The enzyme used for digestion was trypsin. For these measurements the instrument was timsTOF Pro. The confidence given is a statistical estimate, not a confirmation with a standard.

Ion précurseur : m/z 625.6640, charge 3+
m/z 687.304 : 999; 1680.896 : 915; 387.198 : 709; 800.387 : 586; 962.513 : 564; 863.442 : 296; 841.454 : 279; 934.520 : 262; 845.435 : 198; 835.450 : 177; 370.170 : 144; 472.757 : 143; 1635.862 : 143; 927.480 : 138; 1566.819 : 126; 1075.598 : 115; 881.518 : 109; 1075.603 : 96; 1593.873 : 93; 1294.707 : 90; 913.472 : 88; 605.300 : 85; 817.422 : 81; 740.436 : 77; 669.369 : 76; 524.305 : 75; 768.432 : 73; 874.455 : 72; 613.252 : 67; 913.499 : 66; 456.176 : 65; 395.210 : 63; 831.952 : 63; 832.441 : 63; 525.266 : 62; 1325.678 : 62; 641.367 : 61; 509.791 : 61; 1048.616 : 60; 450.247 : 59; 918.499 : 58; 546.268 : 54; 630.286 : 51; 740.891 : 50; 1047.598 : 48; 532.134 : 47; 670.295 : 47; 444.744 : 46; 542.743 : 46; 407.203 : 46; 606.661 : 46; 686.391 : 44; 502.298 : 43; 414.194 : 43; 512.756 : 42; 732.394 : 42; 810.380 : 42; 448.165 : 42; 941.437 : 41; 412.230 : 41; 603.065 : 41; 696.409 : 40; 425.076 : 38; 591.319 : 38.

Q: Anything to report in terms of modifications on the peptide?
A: No modification to report.

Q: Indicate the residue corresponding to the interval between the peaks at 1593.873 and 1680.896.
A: The step is 87.023; serine (S) has residue mass 87.032 and matches it.

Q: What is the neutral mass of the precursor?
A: Mass (neutral) 1873.970 Da, computed as (m/z − 1.00728) × 3.

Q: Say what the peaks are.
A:
| m/z | ion |
|---|---|
| 370.170 | y3-NH3 |
| 387.198 | y3 |
| 395.210 | b4 |
| 414.194 | int LGQD |
| 472.757 | b10-H2O++ |
| 606.661 | y17+++ |
| 613.252 | y5-NH3 |
| 630.286 | y5 |
| 687.304 | y6 |
| 732.394 | y14-NH3++ |
| 740.891 | y14++ |
| 800.387 | y7 |
| 831.952 | y16-H2O++ |
| 832.441 | y16-NH3++ |
| 835.450 | a9 |
| 845.435 | b9-H2O |
| 863.442 | b9 |
| 913.472 | y8 |
| 934.520 | a10 |
| 962.513 | b10 |
| 1047.598 | a11 |
| 1075.603 | b11 |
| 1593.873 | y15 |
| 1680.896 | y16 |

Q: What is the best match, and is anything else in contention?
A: GHSIRPGGTVLLGQDPDR (very high)